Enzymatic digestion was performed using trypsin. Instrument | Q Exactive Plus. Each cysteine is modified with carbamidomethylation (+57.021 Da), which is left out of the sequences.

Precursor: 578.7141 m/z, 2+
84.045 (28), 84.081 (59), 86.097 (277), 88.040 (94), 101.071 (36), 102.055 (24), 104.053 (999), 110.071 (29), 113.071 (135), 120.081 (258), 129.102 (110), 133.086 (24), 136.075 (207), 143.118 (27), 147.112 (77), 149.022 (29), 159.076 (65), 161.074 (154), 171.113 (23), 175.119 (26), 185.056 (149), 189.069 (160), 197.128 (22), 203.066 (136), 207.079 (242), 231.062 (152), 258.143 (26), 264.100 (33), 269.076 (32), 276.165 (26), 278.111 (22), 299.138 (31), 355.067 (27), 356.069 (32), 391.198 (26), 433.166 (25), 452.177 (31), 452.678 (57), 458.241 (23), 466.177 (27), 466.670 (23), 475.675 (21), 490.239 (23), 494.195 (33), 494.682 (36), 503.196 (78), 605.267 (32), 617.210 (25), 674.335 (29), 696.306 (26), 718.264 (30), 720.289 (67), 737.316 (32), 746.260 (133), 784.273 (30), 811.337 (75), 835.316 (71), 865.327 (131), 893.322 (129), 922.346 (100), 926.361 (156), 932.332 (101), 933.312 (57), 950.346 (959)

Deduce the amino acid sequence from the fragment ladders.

The neutral mass is 1155.414 Da for the 2+ precursor at m/z 578.7141.

y series, reading in from the C-terminus, initial value water plus a proton (19.018):
y2 207.079: +188.061 = a gap consistent with G + M, or S + T
y3 264.100: +57.021 = G
y 696.306: +432.206 = a gap that this step does not resolve
y 811.337: +115.031 = D
y 926.361: +115.024 = D
Remaining mass between the last y ion and MH+: 230.06 = maybe D + D

b ions in order from the N-terminus, measured from a proton (1.007):
b2 231.062: +230.055 = maybe D + D
b 617.210: +386.148 = a gap that this step does not resolve
b 746.260: +129.050 = E
b 893.322: +147.062 = F
b 950.346: +57.024 = G
Last b ion to MH+ minus water: 188.06 = a gap consistent with G + M, or S + T

From b 617.210, y 696.306 and the neutral mass: 156.09 = R

Result: [gap 230.055]DDREFG[gap 188.061], incomplete where a mass is shown.

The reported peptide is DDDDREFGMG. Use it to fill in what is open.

230.055: DD, 230.054 by calculation
188.061: MG, 188.062 by calculation
The whole peptide comes to 1155.414 Da, against 1155.414 measured.

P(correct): 0.99
Matched peaks: imm M (104.053) | b8 (950.346) | imm F (120.081) | y2 (207.079) | y2-H2O (189.069) | y8 (926.361) | b2 (231.062) | a2 (203.066) | b6 (746.260) | a7 (865.327) | b7 (893.322) | b8-H2O (932.332) | a8 (922.346) | a1 (88.040) | y7 (811.337) | b8-NH3 (933.312) | y3 (264.100) | a6 (718.264) | imm E-H2O (84.045) | y6 (696.306) | b5 (617.210) | imm E (102.055) | internal REFG (490.239) | b8-H2O^2 (466.670) | b8^2 (475.675)